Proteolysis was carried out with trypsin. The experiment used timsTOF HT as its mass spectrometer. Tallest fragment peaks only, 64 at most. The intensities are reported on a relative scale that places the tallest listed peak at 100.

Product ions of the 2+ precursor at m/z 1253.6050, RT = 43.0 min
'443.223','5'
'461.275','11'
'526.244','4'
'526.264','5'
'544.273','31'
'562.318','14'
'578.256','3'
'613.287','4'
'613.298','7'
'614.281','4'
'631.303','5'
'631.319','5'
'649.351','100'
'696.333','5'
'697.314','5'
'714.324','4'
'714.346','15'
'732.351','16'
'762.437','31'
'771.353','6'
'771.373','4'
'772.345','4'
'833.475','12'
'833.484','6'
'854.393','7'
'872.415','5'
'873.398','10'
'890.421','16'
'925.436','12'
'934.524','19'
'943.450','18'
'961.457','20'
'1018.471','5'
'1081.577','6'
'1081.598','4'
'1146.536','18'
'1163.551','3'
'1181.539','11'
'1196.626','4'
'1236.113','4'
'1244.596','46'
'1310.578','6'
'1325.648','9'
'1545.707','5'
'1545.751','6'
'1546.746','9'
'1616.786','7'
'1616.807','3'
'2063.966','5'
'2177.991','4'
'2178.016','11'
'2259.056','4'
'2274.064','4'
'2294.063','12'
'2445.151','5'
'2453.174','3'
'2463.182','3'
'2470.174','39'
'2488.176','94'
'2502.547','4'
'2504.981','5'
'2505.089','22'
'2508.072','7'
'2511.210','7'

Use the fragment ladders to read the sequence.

The precursor at m/z 1253.6050 with charge 2+ has a neutral mass of 2505.195 Da.

y fragments, read from the C-terminus, starting with one water and one proton (19.018):
y 461.275: +442.257 = a stretch of undetermined residues
y 562.318: +101.043 = T
y 649.351: +87.033 = S
y 762.437: +113.086 = L/I
y 833.475: +71.038 = A
y 934.524: +101.049 = T
y 1081.598: +147.074 = F
y 1196.626: +115.028 = D
y 1545.751: +349.125 = maybe W + Y; order not shown
y 1616.786: +71.035 = A
y 2063.966: +447.180 = a stretch of undetermined residues
y 2178.016: +114.050 = N
How far from the last y ion to MH+? 328.19 = a stretch of undetermined residues

The b series is read from the N-terminus and starts from a proton (1.007):
b 443.223: +442.216 = a stretch of undetermined residues
b 544.273: +101.050 = T
b 631.303: +87.030 = S
b 732.351: +101.048 = T
b 890.421: +158.070 = maybe A + S, or G + T; order not shown
b 961.457: +71.036 = A
b 1018.471: +57.014 = G
b 1181.539: +163.068 = Y
b 1310.578: +129.039 = E

Reading, N- to C-terminus: <gap 328.19>NTST<gap 158.070>AGYEDFTALST<gap 442.257> (unresolved stretches are given as masses). L = Leu or Ile.

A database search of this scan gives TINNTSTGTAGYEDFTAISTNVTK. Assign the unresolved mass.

328.19: TIN, 328.175 by calculation
158.070: GT, 158.069 by calculation
442.257: NVTK, 442.254 by calculation
The whole peptide comes to 2505.187 Da, against 2505.195 measured.

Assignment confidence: near certain, 99%
Peaks accounted for:
461.275,y4
562.318,y5
649.351,y6
762.437,y7
833.475,y8
934.524,y9
1081.598,y10
1196.626,y11
1325.648,y12
1545.751,y14
1616.786,y15
2063.966,y20
2178.016,y21
1146.536,y22 2+
443.223,b4
544.273,b5
631.303,b6
732.351,b7
890.421,b9
961.457,b10
1018.471,b11
1181.539,b12
1310.578,b13
2259.056,b22
2274.064,y22-H2O
526.264,b5-H2O
613.298,b6-H2O
614.281,b6-NH3
714.346,b7-H2O
771.353,b8-H2O
772.345,b8-NH3
872.415,b9-H2O
873.398,b9-NH3
943.450,b10-H2O
1163.551,b12-H2O
1244.596,p-H2O 2+
1546.746,y14 isotope